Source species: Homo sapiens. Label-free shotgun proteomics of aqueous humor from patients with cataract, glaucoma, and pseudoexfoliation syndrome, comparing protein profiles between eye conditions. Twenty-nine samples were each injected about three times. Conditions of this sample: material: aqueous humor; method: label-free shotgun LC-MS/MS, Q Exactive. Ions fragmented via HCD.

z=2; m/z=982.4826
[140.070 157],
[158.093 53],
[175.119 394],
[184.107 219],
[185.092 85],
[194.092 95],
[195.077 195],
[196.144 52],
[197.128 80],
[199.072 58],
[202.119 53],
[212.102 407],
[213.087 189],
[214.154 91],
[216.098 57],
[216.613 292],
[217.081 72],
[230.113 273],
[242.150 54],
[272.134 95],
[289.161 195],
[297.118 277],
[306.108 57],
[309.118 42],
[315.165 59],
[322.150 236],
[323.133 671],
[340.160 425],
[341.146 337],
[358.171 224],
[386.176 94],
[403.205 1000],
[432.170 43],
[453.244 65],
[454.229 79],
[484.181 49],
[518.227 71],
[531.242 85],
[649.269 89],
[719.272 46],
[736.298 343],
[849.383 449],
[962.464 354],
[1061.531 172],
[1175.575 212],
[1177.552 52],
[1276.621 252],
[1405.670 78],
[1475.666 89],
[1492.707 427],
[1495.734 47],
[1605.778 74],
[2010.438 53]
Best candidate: QTQISETNVILSMDNNR at M+1 [90%]
Formula: C79H135N25O31S; Calculated mass: 1961.9477 Da; Cleavages seen: 15 of 16; From protein: Keratin, type II cytoskeletal 1 (KRT1, P04264); Residues: 327-343; Protein's organism: Homo sapiens; Measured neutral mass: 1962.951 Da (M+1 peak); Order not shown by the fragments: Q1-T2
Labelled peaks:
175.119 y1
289.161 y2
403.205 y3
518.227 y4
649.269 y5
736.298 y6
849.383 y7
962.464 y8
1061.531 y9
1175.575 y10
1276.621 y11
1405.670 y12
1492.707 y13
1605.778 y14
230.113 b2
358.171 b3
158.093 y1-NH3
272.134 y2-NH3
386.176 y3-NH3
719.272 y6-NH3
1475.666 y13-NH3
212.102 b2-H2O
213.087 b2-NH3
340.160 b3-H2O
341.146 b3-NH3
453.244 b4-H2O
454.229 b4-NH3
202.119 a2
199.072 internal SE-H2O
214.154 internal QI-CO
216.098 internal TN
217.081 internal SE
242.150 internal QI
315.165 internal TNV
432.170 internal SETN